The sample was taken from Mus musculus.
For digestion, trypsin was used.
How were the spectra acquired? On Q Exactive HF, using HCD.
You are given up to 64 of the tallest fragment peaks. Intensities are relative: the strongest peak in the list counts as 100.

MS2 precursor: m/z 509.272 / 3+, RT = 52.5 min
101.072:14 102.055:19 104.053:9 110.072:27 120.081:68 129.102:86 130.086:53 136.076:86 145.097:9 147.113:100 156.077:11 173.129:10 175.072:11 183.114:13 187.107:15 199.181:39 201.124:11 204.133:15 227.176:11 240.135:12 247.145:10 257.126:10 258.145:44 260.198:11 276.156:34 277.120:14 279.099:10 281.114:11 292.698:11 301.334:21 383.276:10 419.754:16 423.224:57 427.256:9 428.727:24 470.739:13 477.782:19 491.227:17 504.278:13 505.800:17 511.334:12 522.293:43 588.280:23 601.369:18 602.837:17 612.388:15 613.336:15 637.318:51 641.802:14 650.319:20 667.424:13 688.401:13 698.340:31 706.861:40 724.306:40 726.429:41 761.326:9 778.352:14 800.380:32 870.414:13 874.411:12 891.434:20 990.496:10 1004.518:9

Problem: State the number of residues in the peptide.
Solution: Residue count: 12.

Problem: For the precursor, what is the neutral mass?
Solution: 1524.794 Da, the result of (m/z minus 1.00728) times 3.

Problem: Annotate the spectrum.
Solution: y1+ 147.113, y2+ 276.156, y3+ 423.224, y4+ 522.293, y5+ 637.318, y6+ 800.380, y10++ 650.319, y11++ 706.861, b2+ 227.176, b3+ 383.276, b4+ 511.334, b5+ 612.388, b6+ 726.429, b8+ 1004.518, y1-H2O+ 129.102, y1-NH3+ 130.086, y2-H2O+ 258.145, y4-H2O+ 504.278, y10-NH3++ 641.802, y11-NH3++ 698.340, a2+ 199.181, int(VF) 247.145, int(FE) 277.120, int(YD) 279.099, Imm-Q 101.072, Imm-E 102.055, Imm-F 120.081, Imm-Y 136.076

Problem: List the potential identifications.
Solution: ILRQTNYDVFEK
Match confidence: 99%
Also possible: none

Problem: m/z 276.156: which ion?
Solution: Ion: y2+. m/z: 276.156. Corresponds to the last 2 residues (EK), charge 1+.

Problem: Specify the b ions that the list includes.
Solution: b2, b3, b4, b5, b6 and b8.

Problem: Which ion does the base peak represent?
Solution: m/z: 147.113 | Ion: y1+ | Description: the last residue (K), charge 1+